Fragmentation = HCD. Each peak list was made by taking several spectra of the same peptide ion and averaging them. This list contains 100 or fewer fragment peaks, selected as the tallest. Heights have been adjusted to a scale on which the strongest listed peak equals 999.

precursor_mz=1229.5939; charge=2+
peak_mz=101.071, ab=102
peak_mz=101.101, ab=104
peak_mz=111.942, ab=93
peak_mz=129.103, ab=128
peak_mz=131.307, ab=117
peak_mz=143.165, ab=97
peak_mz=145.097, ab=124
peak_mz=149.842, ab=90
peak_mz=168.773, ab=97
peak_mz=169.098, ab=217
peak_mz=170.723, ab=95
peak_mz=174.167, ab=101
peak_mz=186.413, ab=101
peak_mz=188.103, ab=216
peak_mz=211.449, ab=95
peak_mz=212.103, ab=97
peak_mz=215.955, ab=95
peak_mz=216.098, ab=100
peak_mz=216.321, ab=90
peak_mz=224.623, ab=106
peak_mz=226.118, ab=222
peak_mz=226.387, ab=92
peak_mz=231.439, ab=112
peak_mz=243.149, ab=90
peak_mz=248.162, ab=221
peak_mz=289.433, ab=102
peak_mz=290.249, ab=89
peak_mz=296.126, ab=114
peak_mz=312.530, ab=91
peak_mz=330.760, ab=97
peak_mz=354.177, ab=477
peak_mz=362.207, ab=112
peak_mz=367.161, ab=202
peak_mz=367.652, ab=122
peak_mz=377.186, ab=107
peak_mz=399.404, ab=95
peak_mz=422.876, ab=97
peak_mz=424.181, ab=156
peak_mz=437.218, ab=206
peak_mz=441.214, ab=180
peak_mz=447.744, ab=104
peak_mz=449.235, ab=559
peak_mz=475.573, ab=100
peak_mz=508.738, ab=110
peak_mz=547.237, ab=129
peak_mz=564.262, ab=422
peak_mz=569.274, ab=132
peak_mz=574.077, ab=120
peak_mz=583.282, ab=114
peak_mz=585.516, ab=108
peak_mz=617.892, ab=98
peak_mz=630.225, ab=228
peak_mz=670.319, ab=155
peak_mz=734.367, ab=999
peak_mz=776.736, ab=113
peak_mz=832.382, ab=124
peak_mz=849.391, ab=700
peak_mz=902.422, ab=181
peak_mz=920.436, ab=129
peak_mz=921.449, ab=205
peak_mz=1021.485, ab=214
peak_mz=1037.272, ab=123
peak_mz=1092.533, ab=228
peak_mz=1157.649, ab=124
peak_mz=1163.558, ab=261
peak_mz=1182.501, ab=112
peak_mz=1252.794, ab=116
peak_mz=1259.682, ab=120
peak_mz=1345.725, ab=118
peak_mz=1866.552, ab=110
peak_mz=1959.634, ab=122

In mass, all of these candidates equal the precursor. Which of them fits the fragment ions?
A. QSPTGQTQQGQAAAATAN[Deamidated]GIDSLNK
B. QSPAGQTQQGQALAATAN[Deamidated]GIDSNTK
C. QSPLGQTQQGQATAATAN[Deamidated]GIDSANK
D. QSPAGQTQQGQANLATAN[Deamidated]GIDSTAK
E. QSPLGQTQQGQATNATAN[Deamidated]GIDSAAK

Pick B, QSPAGQTQQGQALAATAN[Deamidated]GIDSNTK. How many b and y ions match? 1 for A, 14 for B, 1 for C, 4 for D and 1 for E.

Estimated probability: 99%
Peak identities: a1 at 101.07, y1-H2O at 129.10, int(PA) at 169.10, a2 at 188.10, b2 at 216.10, int(PAG) at 226.12, y2 at 248.16, b3-NH3 at 296.13, int(PAGQ) at 354.18, y3 at 362.21, b4-NH3 at 367.16, b5-NH3 at 424.18, b5 at 441.21, y4 at 449.24, y5-NH3 at 547.24, y5 at 564.26, b6 at 569.27, int(PAGQTQ) at 583.28, b7 at 670.32, y7 at 734.37, y8-NH3 at 832.38, y8 at 849.39, y9-H2O at 902.42, y9 at 920.44, y10 at 1021.49, y11 at 1092.53, y12 at 1163.56